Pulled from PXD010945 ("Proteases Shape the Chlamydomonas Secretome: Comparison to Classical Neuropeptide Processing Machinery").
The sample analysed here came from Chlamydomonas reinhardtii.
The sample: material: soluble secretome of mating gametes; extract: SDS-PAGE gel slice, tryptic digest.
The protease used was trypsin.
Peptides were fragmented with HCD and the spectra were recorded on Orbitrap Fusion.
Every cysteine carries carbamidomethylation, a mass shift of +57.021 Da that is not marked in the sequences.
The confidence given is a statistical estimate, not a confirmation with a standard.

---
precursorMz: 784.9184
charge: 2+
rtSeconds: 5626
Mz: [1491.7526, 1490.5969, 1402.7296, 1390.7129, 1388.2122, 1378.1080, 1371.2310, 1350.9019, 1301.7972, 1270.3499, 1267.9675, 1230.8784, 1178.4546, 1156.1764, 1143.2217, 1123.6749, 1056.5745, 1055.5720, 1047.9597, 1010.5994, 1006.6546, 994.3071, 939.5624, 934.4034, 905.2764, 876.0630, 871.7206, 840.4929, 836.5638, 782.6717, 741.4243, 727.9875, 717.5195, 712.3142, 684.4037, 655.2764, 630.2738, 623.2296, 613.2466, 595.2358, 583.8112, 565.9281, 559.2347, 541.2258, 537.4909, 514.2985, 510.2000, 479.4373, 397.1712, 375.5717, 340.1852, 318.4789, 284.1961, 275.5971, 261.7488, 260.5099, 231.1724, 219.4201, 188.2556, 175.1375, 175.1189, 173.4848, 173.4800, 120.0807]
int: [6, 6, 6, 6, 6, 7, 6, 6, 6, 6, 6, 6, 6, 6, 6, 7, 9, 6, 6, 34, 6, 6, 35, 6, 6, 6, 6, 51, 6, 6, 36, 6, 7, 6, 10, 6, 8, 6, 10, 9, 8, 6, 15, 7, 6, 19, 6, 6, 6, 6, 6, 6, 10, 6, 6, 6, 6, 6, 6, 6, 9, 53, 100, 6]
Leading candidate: TDDNLAVVGGLPLER (99%)
Intensity explained: 37%
Bonds covered: 8 of 14
Protein's organism: Chlamydomonas reinhardtii
Residues whose order the peaks leave open: T1-N4, G10-L11, P12-E14
Peak labels:
175.12: y1
514.30: y4
684.40: y6
741.42: y7
840.49: y8
939.56: y9
1010.60: y10
1123.67: y11
559.23: b5
630.27: b6
541.23: b5-H2O
613.25: b6-NH3
712.31: b7-NH3
284.20: LAV internal
340.19: PLE internal